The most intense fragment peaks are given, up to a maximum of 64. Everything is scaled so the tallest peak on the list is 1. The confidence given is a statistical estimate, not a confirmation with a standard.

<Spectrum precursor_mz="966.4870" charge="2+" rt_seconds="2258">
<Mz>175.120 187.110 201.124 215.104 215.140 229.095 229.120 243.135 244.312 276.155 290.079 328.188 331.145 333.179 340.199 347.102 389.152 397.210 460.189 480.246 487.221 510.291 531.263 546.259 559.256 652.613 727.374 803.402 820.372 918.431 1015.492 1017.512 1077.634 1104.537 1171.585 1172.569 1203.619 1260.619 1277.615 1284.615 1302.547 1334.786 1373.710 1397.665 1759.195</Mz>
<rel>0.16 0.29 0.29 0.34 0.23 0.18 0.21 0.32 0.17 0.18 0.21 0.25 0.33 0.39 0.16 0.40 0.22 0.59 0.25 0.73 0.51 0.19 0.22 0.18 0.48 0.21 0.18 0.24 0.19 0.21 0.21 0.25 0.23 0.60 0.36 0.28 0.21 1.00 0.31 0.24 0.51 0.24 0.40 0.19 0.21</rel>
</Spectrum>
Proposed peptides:
- LGC[+57.0215]EVLGVSVDSQFTHLA (prob. 0.99)
PTMs: carbamidomethylation on C3
Calculated mass: 1930.9459 Da
Backbone bonds with an ion: 10 of 17
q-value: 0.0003
Order not shown by the fragments: L1-C3, S12-T15, H16-A18
Fragment ions:
340.199 → y3
803.402 → y7
918.431 → y8
1017.512 → y9
1104.537 → y10
1203.619 → y11
1260.619 → y12
1373.710 → y13
331.145 → b3
460.189 → b4
559.256 → b5
531.263 → a5
347.102 → GC[+57.0215]E internal
389.152 → C[+57.0215]EV internal

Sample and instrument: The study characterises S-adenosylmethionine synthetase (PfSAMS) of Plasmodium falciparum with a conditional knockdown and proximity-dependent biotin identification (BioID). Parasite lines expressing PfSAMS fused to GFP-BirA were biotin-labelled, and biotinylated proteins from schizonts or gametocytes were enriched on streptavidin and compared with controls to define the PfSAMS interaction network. The sample: organism: Plasmodium falciparum; strain: NF54; extract: streptavidin pull-down of biotinylated proteins; method: nanoLC-MS/MS Orbitrap Exploris 480 DDA positive mode. enzyme=trypsin. The experiment used HCD for fragmentation.